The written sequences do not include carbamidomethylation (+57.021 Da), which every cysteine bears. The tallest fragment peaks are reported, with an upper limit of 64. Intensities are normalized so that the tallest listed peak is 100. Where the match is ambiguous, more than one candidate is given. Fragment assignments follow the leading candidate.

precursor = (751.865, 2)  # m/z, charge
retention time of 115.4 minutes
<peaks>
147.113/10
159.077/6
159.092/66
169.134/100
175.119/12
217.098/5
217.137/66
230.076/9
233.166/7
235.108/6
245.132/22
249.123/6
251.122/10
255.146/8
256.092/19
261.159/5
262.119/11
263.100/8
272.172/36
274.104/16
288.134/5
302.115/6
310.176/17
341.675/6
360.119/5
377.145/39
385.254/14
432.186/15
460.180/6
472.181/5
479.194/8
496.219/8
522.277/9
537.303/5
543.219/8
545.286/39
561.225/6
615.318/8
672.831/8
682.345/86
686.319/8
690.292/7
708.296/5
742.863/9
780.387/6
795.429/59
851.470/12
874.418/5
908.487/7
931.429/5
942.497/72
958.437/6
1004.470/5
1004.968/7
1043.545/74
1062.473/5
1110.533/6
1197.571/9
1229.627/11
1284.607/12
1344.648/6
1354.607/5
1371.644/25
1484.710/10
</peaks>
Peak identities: 175.119 [y1 +R], 272.172 [y2 +P], 385.254 [y3 +L], 545.286 [y4 +C], 682.345 [y5 +H], 795.429 [y6 +L], 942.497 [y7 +F], 1043.545 [y8 +T], 522.277 [y8++], 1229.627 [y9 +W], 615.318 [y9++], 1344.648 [y10 +D], 672.831 [y10++], 159.077 [b2 +AS], 274.104 [b3 +D], 460.180 [b4 +W], 561.225 [b5 +T], 708.296 [b6 +F], 958.437 [b8 +LH], 255.146 [y2-NH3], 256.092 [b3-H2O], 543.219 [b5-H2O], 690.292 [b6-H2O], 432.186 [a4], 742.863 [p-H2O++], 233.166 [internal-FL-CO], 249.123 [internal-TF], 261.159 [internal-FL], 288.134 [internal-WT], 302.115 [internal-DW], 159.092 [immonium W]
What it could be:
  ASDWTFLHCLPR, 0.99
PTMs: only the fixed ones | Formula: C68H99N19O18S | Theoretical neutral mass: 1501.7136 Da | Cleavages seen: 10 of 11 | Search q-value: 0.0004 | Protein: Ornithine transcarbamylase, mitochondrial (Otc, P00481) | Cleavage: one end was not made by the enzyme

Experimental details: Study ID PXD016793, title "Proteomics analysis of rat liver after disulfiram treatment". Sample: Rattus norvegicus. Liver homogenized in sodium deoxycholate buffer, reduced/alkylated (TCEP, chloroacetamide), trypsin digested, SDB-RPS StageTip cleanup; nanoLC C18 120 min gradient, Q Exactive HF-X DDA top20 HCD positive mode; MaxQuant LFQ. The sample: strain: Sprague-Dawley; material: liver; treatment: none (standard diet alone); dose: 0 mg/kg body weight; medium: standard diet; time: 12 weeks. The peptides result from digestion with trypsin. Fragmentation by HCD.